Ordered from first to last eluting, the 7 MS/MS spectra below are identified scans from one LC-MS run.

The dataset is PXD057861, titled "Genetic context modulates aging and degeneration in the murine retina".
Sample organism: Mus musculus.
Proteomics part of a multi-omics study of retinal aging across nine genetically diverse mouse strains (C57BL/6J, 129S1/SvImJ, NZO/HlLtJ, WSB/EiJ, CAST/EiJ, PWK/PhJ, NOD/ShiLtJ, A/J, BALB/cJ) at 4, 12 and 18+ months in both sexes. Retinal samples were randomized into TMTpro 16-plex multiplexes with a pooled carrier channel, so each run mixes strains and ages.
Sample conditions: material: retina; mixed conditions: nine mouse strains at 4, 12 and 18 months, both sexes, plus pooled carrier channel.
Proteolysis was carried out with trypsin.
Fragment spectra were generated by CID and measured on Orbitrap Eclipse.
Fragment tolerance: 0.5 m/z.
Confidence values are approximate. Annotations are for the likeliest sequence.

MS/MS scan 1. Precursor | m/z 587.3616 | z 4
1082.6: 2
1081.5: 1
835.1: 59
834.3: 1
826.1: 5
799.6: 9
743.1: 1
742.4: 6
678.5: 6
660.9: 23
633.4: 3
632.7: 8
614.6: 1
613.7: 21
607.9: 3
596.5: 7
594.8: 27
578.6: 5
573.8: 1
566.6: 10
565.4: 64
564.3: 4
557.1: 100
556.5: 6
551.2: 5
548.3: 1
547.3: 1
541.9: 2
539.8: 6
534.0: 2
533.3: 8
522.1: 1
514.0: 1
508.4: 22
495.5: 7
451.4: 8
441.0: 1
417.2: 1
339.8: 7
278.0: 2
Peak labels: y3 565.4, b9(2+) 835.1, b6(2+) 660.9, y2 508.4, y3 M+1 566.6, b8(2+) 799.6, y1 451.4, y4(2+) 339.8, b5(2+) 596.5, y4 678.5, b7(2+) 742.4, b4(2+) 539.8, b9-H2O(2+) 826.1, y8(2+) 578.6
Putative IDs: {"[TMTpro]-LK[TMTpro]EVLEYNALGGK[TMTpro]": "high"}
Modified residues: a TMTpro tag on the N-terminus, a TMTpro tag on K2 and a TMTpro tag on K13
Monoisotopic mass: 2345.4140 Da
Backbone bonds with an ion: 9 of 12
Species: Mus musculus

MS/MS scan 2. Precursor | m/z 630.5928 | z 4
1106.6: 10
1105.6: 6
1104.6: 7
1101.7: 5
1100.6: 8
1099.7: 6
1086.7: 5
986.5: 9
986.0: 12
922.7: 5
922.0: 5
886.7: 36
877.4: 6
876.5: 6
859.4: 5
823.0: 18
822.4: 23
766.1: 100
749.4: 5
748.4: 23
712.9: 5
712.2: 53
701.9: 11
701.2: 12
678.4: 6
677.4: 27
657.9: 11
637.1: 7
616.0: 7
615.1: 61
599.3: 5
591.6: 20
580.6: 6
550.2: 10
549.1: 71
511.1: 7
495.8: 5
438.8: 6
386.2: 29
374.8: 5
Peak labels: b10(2+) 766.1, y4 549.1, b12(2+) 886.7, y3 386.2, y5 677.4, y6 748.4, b11(2+) 822.4, b14(2+) 986.0, b9(2+) or y17(3+) 701.2, y4 M+1 550.2, b8(2+) 637.1, y7 876.5, b7(2+) 580.6, y5 M+1 678.4, y7(2+) 438.8, b13(2+) 922.0, y6 M+1 749.4, y6(2+) 374.8, y7-NH3 859.4
Putative IDs: {"[TMTpro]-DIILREDLEELQAQYPNR": "high"}
Modified residues: a TMTpro tag on the N-terminus
Monoisotopic mass: 2518.3352 Da
Backbone bonds with an ion: 8 of 17
Species: Mus musculus

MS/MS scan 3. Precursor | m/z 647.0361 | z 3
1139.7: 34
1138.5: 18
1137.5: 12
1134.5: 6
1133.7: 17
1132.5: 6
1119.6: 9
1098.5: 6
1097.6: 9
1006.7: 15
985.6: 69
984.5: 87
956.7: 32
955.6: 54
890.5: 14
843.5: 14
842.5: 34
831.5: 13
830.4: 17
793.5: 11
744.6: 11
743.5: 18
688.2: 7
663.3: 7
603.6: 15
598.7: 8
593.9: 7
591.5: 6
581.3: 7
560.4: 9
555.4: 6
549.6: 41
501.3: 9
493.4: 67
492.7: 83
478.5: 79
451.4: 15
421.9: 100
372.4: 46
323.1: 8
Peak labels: b5(2+) 421.9, y9 984.5, y9(2+) 492.7, b6(2+) 478.5, y9 M+1 985.6, b6 955.6, b4(2+) 372.4, y10(2+) 549.6, b5 842.5, b6 M+1 956.7, b4 743.5, y7 830.4, b5 M+1 843.5, y10 1097.6, y11(2+) 598.7, b11(2+) 688.2, b8(2+) 555.4, y10 M+1 1098.5
Putative IDs: {"[TMTpro]-PQNVVLPGPAPWGFR": "fairly high"}
Modified residues: a TMTpro tag on the N-terminus
Monoisotopic mass: 1938.0800 Da
Backbone bonds with an ion: 5 of 14
Species: Mus musculus

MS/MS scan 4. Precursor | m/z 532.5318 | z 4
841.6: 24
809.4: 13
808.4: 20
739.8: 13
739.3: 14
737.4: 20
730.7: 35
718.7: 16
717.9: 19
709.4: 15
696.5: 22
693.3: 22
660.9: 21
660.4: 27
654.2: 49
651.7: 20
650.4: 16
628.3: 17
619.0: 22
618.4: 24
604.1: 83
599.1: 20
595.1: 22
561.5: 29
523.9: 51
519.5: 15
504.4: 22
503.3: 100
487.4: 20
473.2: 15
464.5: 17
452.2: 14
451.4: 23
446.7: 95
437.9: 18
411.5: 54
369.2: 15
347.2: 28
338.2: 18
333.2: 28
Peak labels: y5 503.3, b9(2+) 604.1, y13(2+) 654.2, b12-H2O(2+) 730.7, y3 333.2, b10(2+) 660.4, b14(2+) 841.6, y12(2+) 618.4, y5 M+1 504.4, b4 693.3, y7 737.4, y8 808.4, y14(2+) 717.9, y6 650.4
Putative IDs: {"[TMTpro]-GDTDQASNILASFGLSAR": "high"}
Modified residues: a TMTpro tag on the N-terminus
Monoisotopic mass: 2126.0929 Da
Backbone bonds with an ion: 10 of 17

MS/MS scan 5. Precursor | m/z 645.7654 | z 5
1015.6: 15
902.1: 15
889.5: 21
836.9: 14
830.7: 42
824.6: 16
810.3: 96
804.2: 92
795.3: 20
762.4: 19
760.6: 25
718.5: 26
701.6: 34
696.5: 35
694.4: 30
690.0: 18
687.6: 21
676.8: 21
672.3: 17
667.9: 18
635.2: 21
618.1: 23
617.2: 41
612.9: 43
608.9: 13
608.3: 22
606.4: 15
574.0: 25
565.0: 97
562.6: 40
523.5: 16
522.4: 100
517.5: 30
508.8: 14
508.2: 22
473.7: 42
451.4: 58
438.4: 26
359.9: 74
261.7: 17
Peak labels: y2 522.4, b14(2+) 810.3, y12(2+) 804.2, y4(2+) 359.9, y1 451.4, y8(2+) 612.9, y7(2+) 562.6, b8(2+) 517.5, y4 718.5, b13(2+) 760.6, b9(2+) 574.0, b5 762.4, y2(2+) 261.7, y2 M+1 523.5, b8-H2O 1015.6
Putative IDs: {"[TMTpro]-LSAGELASLSASQVPTALTFEEPVAK[TMTpro]": "fairly high"}
Modified residues: a TMTpro tag on the N-terminus and a TMTpro tag on K26
Monoisotopic mass: 3223.7837 Da
Backbone bonds with an ion: 10 of 25

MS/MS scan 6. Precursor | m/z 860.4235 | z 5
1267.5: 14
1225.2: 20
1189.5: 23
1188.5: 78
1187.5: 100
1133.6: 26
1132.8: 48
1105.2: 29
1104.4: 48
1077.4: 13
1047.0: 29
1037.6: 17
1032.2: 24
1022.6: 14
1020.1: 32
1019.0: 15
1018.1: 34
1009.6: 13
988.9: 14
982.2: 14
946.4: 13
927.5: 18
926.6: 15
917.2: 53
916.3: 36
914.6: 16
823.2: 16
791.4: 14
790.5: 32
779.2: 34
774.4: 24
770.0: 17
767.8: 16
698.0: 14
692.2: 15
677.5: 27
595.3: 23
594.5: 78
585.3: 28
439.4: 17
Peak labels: y10 1187.5, y10(2+) 594.5, y10 M+1 1188.5, y19(2+) 1104.4, y20(2+) 1132.8, b17(2+) 1018.1, b5 790.5, y5 585.3, b4 677.5, b21-H2O(2+) 1225.2, y8 927.5, b6(2+) 439.4, b18-H2O(2+) 1037.6, y17(2+) 982.2, b5 M+1 791.4, b10 1267.5
Putative IDs: {"[TMTpro]-TLSAISSSTDPTSYDGFGPFMPGFETIPYNDLPALER": "fairly high"}
Modified residues: a TMTpro tag on the N-terminus
Monoisotopic mass: 4297.0738 Da
Backbone bonds with an ion: 10 of 36
Species: Mus musculus

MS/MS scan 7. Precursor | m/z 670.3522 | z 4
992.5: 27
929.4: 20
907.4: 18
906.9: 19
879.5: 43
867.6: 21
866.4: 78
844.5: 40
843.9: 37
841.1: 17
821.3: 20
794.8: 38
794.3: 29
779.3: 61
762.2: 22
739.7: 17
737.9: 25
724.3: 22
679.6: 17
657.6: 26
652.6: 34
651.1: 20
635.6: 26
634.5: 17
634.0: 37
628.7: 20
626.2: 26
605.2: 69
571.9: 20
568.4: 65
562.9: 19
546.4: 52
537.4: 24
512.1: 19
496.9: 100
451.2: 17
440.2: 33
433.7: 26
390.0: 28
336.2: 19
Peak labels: y7 866.4, y6 779.3, b6 879.5, y13(2+) 794.8, y14(2+) 843.9, b7 992.5, y7(2+) 433.7, a2 537.4, y6-NH3 762.2, b11-H2O(2+) 724.3, y7 M+1 867.6, y16(2+) 929.4, b14(2+) 906.9
Putative IDs: {"[TMTpro]-LFADAGLVC[Carbamidomethyl]ITSFISPYTQDR": "fairly high"}
Modified residues: a TMTpro tag on the N-terminus and carbamidomethylation on C9
Monoisotopic mass: 2677.3746 Da
Backbone bonds with an ion: 6 of 20
Species: Mus musculus